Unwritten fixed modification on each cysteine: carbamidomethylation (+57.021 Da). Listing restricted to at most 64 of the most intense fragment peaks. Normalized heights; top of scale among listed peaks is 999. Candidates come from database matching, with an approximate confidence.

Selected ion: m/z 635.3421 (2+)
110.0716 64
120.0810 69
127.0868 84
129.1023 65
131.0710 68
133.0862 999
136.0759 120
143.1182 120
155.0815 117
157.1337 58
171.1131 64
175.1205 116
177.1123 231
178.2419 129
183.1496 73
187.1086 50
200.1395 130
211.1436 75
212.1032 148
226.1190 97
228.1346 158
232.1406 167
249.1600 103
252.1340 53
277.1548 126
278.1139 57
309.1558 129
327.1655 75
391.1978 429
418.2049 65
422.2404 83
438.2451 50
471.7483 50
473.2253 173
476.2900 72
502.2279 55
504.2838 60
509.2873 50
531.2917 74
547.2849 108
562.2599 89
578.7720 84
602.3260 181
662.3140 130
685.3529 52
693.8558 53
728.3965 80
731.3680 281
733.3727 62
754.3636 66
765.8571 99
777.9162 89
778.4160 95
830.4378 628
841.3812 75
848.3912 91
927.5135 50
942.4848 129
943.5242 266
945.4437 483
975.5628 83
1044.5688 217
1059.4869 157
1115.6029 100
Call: GPATIVEAIADGR (confidence 99%)
PTMs: none; Chemical formula: C54H92N16O19; Calculated mass: 1268.6725 Da; Error: -2.2 ppm; Share of listed intensity explained: 31%; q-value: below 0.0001; Precursor neutral mass: 1268.670 Da; Order not fixed by the main ion series: G1-P2, A10-D11
Peak annotations: 175.1205 -> y1; 232.1406 -> y2; 418.2049 -> y4; 531.2917 -> y5; 602.3260 -> y6; 731.3680 -> y7; 830.4378 -> y8; 943.5242 -> y9; 1044.5688 -> y10; 1115.6029 -> y11; 155.0815 -> b2; 226.1190 -> b3; 327.1655 -> b4; 309.1558 -> b4-18; 422.2404 -> b5-18; 127.0868 -> a2

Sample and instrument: The sample derives from Moorella thermoacetica ATCC 39073. The sample: strain: ATCC 39073. The protease used was trypsin. Run on Orbitrap Fusion Lumos, fragmented with HCD.